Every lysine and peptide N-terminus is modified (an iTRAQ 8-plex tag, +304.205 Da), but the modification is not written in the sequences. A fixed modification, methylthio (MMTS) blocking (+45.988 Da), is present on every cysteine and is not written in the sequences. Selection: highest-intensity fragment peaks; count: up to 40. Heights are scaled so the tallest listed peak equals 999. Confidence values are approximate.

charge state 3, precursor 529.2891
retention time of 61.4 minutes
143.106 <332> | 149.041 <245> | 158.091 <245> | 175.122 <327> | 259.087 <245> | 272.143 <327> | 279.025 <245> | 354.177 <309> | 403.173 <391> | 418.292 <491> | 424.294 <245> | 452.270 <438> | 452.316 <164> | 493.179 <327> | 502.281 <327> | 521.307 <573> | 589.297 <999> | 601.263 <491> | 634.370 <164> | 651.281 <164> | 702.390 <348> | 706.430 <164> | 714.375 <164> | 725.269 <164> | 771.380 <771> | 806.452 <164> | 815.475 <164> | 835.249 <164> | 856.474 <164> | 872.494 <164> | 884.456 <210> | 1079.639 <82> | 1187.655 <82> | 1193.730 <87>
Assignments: 589.297 = y(5) | 771.380 = b(4) | 702.390 = y(6) | 175.122 = y(1) | 502.281 = y(4) | 158.091 = y(1)-NH3 | 424.294 = a(1) | 884.456 = b(5) | 714.375 = b(3) | 815.475 = y(7) | 856.474 = a(5) | 872.494 = y(8)
Top hit: FCLGLLSNVNR
Estimated probability: 0.99
Other possibilities: nothing close
PTMs: only the fixed ones
Chemical formula: C62[13C]7H116N19[15N]O18S2
Precursor mass error: +2.0 ppm
Matched intensity: 42%
Backbone bonds with an ion: 6 of 10

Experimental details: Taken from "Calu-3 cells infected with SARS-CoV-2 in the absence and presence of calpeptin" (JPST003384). Biological source: Homo sapiens. Sample details: strain: Calu-3; material: cells. The protease here was trypsin. The data come from TripleTOF 5600.